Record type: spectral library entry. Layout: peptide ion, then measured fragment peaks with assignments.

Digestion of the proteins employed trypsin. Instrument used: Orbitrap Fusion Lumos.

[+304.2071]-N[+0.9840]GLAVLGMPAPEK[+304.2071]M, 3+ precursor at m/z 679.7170
1061.595 <13> b8
976.543 <38> y6
954.540 <22>
954.039 <15>
930.554 <50> b7
879.484 <14> y5
873.533 <16> b6
863.489 <32>
862.988 <21>
808.454 <81> y4
802.499 <16>
798.967 <23>
798.468 <14>
760.451 <93> b5
721.387 <9>
711.403 <17> y3
693.398 <90> y3-18
684.392 <30>
661.382 <100> b4
642.875 <30>
590.346 <28> b3
582.359 <41> y2
579.377 <45>
569.341 <48>
562.350 <25> a3
533.322 <13>
511.827 <12>
451.319 <58>
437.270 <10>
420.241 <39> b1
418.297 <10>
404.731 <69> y4(2+)
388.287 <13>
380.729 <24>
340.185 <20>
331.195 <9>
330.205 <21>
305.214 <18> intact tag
227.102 <11> internal-PE
226.815 <15>
Assignment confidence: 98%

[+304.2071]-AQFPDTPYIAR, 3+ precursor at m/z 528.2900
932.481 <31> y8
914.471 <8> y8-18
863.457 <5> b5
835.428 <21> y7
817.419 <7> y7-18
720.402 <33> y6
676.376 <11>
651.378 <31> b3
634.352 <3> b3-17
623.383 <17> a3
619.355 <58> y5
606.355 <2>
602.329 <4> y5-17
522.302 <16> y4
504.309 <100> b2
503.307 <5>
476.315 <13> a2
466.744 <3> y8(2+)
393.277 <18>
376.251 <49> b1
375.246 <3>
374.206 <4> internal-PYI
359.239 <10> y3
351.699 <4> y6-18(2+)
348.256 <6> a1
314.134 <10> internal-PDT
310.181 <12> y5(2+)
305.214 <5> intact tag
296.123 <2> internal-PDT-18
286.139 <3>
261.123 <8> internal-PY
246.156 <4> y2
233.128 <5> internal-PY-28
229.129 <3> y2-17
226.826 <4>
217.082 <2> internal-DT
213.087 <19> internal-PD
185.092 <4> internal-PD-28
175.119 <7> y1
120.080 <43> F immonium
Assignment confidence: 99%

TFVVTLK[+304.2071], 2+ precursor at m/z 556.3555
863.587 <9> y5
845.576 <1> y5-18
764.518 <38> y4
746.508 <3> y4-18
675.438 <2>
665.451 <79> y3
664.449 <1>
663.380 <2>
647.439 <3> y3-18
621.424 <2>
564.403 <46> y2
550.298 <4>
530.294 <1> b5-18
483.266 <1>
451.319 <79> y1
450.316 <2>
447.260 <2> b4
445.244 <2>
431.228 <3>
429.250 <1> b4-18
427.234 <2>
419.263 <2> a4
388.287 <3>
373.758 <2> y4-18(2+)
348.191 <36> b3
344.197 <2>
332.160 <3>
330.181 <4> b3-18
305.213 <5> intact tag
303.170 <3>
300.191 <3> internal-VVT
282.181 <4> internal-VVT-18
249.123 <100> b2
247.144 <4> internal-FV
230.170 <6>
226.825 <6>
221.128 <76> a2
219.149 <3> internal-FV-28
201.123 <4> internal-VT
171.149 <8>
Assignment confidence: 98%

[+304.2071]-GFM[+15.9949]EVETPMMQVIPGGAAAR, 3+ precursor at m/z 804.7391
1298.662 <22> y13
1129.130 <7>
1126.126 <9>
1114.540 <23> b7
1096.535 <7> b7-18
1071.572 <11>
1070.582 <15> y11
1050.547 <7> b7-64
1013.486 <18> b6
949.497 <11> b6-64
939.534 <20> y10
884.449 <17> b5
811.476 <25> y9
785.380 <36> b4
721.382 <7> b4-64
712.408 <38> y8
656.340 <12> b3
599.324 <100> y7
589.246 <6>
587.269 <6> internal-PMMQV
582.299 <10> y7-17
557.772 <7>
549.270 <5>
509.302 <16> b2
502.272 <10> y6
488.198 <18> internal-PMMQ
451.319 <5>
442.728 <16>
428.730 <9>
393.194 <24>
377.168 <6>
361.196 <8>
360.141 <6> internal-PMM
328.673 <8>
260.105 <6> internal-MQ
229.100 <15> internal-PM
226.831 <20>
226.815 <44>
201.105 <5> internal-PM-28
175.118 <6> y1
Assignment confidence: 99%